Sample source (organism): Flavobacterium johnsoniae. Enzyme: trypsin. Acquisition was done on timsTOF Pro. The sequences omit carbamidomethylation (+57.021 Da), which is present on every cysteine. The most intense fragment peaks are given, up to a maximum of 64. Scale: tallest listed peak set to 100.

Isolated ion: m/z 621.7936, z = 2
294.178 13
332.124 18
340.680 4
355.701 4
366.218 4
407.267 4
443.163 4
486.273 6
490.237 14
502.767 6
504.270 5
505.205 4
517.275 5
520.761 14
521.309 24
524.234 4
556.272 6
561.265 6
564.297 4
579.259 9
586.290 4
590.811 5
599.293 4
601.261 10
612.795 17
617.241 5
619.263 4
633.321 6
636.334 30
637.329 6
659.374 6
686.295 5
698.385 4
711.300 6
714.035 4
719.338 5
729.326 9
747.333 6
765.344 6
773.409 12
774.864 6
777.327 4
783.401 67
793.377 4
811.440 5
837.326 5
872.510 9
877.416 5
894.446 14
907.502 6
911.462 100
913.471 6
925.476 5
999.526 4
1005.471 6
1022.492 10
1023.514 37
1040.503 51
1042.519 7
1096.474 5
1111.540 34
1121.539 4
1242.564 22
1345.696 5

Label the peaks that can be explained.
y2+	294.178
b3+	332.124
y3+	407.267
b4-NH3+	443.163
int. QFDN	505.205
y8++	520.761
y4+	521.309
y9++	556.272
prec-H2O++	612.795
y5+	636.334
y6+	783.401
y7-NH3+	894.446
y7+	911.462
y8-H2O+	1022.492
y8+	1040.503
b9+	1096.474
y9+	1111.540

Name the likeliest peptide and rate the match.
MAEQFDNLFK
Est. probability: 0.99